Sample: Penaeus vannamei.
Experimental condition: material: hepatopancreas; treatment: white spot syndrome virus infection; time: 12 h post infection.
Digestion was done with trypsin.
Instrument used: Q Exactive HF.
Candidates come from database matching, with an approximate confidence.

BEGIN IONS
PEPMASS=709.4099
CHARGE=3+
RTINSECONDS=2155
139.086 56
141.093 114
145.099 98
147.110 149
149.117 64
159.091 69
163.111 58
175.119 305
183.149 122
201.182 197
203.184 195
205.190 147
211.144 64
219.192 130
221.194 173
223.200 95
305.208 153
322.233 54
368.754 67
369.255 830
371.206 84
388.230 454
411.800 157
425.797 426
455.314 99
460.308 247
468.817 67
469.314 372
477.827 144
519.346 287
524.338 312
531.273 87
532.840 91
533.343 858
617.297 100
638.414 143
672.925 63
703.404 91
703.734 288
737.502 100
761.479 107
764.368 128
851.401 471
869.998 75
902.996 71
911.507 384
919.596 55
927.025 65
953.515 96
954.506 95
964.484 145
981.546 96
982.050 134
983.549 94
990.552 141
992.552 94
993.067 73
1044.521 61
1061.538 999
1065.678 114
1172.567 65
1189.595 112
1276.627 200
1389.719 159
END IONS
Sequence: (+304.21)-K(+304.21)LSQPLSFNDNVR
Certainty: firm, 99%
PTMs: an iTRAQ 8-plex tag on the N-terminus and an iTRAQ 8-plex tag on K1; Elemental formula: C80[13C]14H156N26[15N]2O27; Calculated monoisotopic mass: 2125.2105 Da; Precursor mass error: -1.2 ppm; Explained intensity: 65%; Bond coverage: 11 of 12; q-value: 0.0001; Precursor neutral mass: 2125.208 Da; Order not shown by the fragments: N9-D10
Matched peaks:
mz,ion
175.119,y1
388.230,y3
617.297,y5
764.368,y6
851.401,y7
964.484,y8
1061.538,y9
531.273,y9++
1189.595,y10
1276.627,y11
1389.719,y12
737.502,b1
369.255,b1++
425.797,b2++
469.314,b3++
1065.678,b4
533.343,b4++
638.414,b6++
869.998,b10++
927.025,b11++
371.206,y3-NH3
1044.521,y9-NH3
1172.567,y10-NH3
460.308,b3-H2O++
524.338,b4-H2O++
672.925,b7-H2O++
703.404,prec-H2O+++
703.734,prec-NH3+++
183.149,int. PL-CO
211.144,int. PL